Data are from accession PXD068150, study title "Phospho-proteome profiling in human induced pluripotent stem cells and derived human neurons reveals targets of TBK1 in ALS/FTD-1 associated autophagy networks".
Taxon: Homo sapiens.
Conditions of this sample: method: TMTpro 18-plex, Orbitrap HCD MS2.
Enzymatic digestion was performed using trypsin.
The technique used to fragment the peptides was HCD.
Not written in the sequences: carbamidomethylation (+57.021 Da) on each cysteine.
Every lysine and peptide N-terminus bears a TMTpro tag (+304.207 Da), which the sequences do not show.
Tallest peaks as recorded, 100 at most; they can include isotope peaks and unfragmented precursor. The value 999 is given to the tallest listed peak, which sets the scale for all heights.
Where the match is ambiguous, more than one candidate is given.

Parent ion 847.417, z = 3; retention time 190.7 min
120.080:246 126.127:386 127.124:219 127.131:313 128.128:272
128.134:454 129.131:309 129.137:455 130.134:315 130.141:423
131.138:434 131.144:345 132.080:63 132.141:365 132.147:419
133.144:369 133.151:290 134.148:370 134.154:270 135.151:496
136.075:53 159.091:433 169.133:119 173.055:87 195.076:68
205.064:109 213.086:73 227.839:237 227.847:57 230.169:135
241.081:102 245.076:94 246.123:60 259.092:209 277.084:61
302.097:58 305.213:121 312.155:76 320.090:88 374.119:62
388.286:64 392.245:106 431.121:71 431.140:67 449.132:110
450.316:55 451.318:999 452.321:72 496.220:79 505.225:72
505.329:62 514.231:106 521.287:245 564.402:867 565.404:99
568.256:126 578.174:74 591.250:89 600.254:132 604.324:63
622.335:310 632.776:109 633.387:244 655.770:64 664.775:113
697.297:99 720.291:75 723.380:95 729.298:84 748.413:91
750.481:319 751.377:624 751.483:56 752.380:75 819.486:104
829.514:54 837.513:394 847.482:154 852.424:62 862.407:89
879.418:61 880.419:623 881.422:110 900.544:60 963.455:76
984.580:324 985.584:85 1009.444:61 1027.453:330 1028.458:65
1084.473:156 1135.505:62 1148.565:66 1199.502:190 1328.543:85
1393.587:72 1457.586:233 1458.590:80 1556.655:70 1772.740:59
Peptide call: SETEEM[Oxidation]GDEEVFSWLK - confident, 99%
Matched intensity: 83%
Backbone bonds with an ion: 15 of 15
Protein's organism: Homo sapiens
Stretches of unproven order: none
Fragment assignments:
120.080 immonium F
126.127 reporter ion
127.124 reporter ion
127.131 reporter ion
128.128 reporter ion
128.134 reporter ion
129.131 reporter ion
129.137 reporter ion
130.134 reporter ion
130.141 reporter ion
131.138 reporter ion
131.144 reporter ion
132.141 reporter ion
132.147 reporter ion
133.144 reporter ion
133.151 reporter ion
134.148 reporter ion
134.154 reporter ion
135.151 reporter ion
159.091 immonium W
173.055 int(GD)
205.064 int(M[Oxidation]G)
241.081 int(EE-H2O)
245.076 int(DE)
259.092 int(EE)
277.084 int(EM[Oxidation])
302.097 int(GDE)
305.213 whole tag
320.090 int(M[Oxidation]GD)
374.119 int(DEE)
392.245 b1
431.140 int(GDEE)
449.132 int(EM[Oxidation]GD)
451.318 y1
452.321 y1 M+1
505.225 int(EEVF)
521.287 b2
564.402 y2
565.404 y2 M+1
604.324 b3-H2O
622.335 b3
723.380 a4
750.481 y3
751.377 b4
751.483 y3 M+1
752.380 b4 M+1
837.513 y4
852.424 a5
862.407 b5-H2O
880.419 b5
881.422 b5 M+1
963.455 b6-CH4SO
984.580 y5
985.584 y5 M+1
1009.444 b6-H2O
1027.453 b6
1028.458 b6 M+1
1084.473 b7
1135.505 b8-CH4SO
1199.502 b8
1328.543 b9
1393.587 b10-CH4SO
1457.586 b10
1458.590 b10 M+1
1556.655 b11
1772.740 b13-H2O